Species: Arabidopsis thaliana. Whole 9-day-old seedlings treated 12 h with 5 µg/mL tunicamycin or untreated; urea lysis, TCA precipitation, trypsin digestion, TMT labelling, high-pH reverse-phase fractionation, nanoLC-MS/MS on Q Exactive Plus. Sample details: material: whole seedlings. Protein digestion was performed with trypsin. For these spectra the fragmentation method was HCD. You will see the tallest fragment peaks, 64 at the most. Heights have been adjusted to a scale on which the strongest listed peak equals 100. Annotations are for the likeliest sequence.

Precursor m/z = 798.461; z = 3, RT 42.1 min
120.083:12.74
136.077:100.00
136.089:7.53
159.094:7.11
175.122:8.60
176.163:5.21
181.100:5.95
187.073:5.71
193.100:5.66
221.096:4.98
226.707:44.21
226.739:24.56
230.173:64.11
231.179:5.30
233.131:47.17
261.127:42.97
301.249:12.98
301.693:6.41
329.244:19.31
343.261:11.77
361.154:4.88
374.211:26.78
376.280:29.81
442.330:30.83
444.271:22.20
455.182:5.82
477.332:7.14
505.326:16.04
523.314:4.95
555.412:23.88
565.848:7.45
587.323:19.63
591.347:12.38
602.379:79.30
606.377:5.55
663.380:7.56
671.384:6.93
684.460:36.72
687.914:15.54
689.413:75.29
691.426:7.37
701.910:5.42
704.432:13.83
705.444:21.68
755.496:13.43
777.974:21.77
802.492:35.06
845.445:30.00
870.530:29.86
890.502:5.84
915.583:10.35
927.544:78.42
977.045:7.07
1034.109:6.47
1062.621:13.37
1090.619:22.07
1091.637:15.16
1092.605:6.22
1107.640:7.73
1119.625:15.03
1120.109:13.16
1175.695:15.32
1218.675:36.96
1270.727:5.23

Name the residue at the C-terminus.
K, lysine.

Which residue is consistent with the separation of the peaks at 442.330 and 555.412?
Here the gap is 113.082, a match for leucine or isoleucine (L/I) with its residue mass of 113.084.

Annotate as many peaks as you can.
{"imm(Y)": 136.077, "internal AD": 187.073, "internal GY-CO": 193.100, "internal GY": 221.096, "cleaved tag": 230.173, "cleaved tag M+1": 231.179, "internal PY-CO": 233.131, "internal PY": 261.127, "y3^2": 301.693, "b1": 343.261, "internal PYL": 374.211, "y1": 376.280, "b2": 442.330, "y2": 505.326, "b3": 555.412, "y3": 602.379, "internal PYLISP": 671.384, "b4": 684.460, "y4": 689.413, "b5": 755.496, "y5": 802.492, "b6": 870.530, "y6": 915.583, "b7": 927.544, "a8": 1062.621, "b8": 1090.619, "b8 M+1": 1091.637, "y8": 1175.695, "b9": 1218.675}

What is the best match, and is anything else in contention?
  [TMT6plex]-IVLEADGYQPYLISPEK[TMT6plex], high, 99%

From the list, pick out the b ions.
b1, b2, b3, b4, b5, b6, b7, b8 and b9.